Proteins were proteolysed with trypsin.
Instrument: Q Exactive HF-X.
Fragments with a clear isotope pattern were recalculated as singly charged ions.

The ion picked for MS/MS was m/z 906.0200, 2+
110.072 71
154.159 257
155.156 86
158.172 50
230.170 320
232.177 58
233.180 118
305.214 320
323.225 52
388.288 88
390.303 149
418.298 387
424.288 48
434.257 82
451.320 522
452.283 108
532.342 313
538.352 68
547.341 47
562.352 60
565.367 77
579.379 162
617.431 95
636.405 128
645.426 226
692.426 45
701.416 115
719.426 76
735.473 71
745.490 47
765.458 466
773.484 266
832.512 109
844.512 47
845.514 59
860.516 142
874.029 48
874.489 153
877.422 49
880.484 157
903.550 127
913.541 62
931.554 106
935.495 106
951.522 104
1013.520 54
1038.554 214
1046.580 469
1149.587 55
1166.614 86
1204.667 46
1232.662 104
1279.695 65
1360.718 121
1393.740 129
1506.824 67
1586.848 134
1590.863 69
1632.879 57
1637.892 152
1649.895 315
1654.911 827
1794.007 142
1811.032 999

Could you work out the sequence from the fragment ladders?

A precursor at m/z 906.0200 with charge 2+ means a neutral mass of 1810.025 Da.

y series, C-terminal residue first, counted from water plus a proton (19.018):
y1 451.320: +432.302 = K(+304.21)
y2 579.379: +128.059 = Q
y3 765.458: +186.079 = W
y4 880.484: +115.026 = D
y5 951.522: +71.038 = A
y6 1038.554: +87.032 = S
y7 1166.614: +128.060 = Q
y8 1279.695: +113.081 = L/I
y9 1393.740: +114.045 = N
Delta (MH+ - last y): 417.29 = L/I with the terminal +304.21

b series | from N-terminus | start H+ (1.007):
b1 418.298: +417.291 = L/I with the terminal +304.21
b2 532.342: +114.044 = N
b3 645.426: +113.084 = L/I
b4 773.484: +128.058 = Q
b5 860.516: +87.032 = S
b6 931.554: +71.038 = A
b7 1046.580: +115.026 = D
b8 1232.662: +186.082 = W
b9 1360.718: +128.056 = Q
What is left from the last b ion to MH+ less water: 432.30 = K(+304.21)

Assigned peptide (+304.21)-LNLQSADWQK(+304.21), theoretical mass 1810.023 Da. The steps do not tell L from I, so the letters chosen there are not shown by the ladders.

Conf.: confident, 99%
Peak identities: whole tag at 305.21, a1 at 390.30, b1 at 418.30, y1 at 451.32, b2 at 532.34, y2-NH3 at 562.35, y2 at 579.38, a3 at 617.43, b3 at 645.43, a4 at 745.49, y3 at 765.46, b4 at 773.48, b5 at 860.52, y4 at 880.48, b6-H2O at 913.54, b6 at 931.55, y5 at 951.52, y6 at 1038.55, b7 at 1046.58, y7-NH3 at 1149.59, y7 at 1166.61, a8 at 1204.67, b8 at 1232.66, y8 at 1279.70, b9 at 1360.72, y9 at 1393.74, p at 1811.03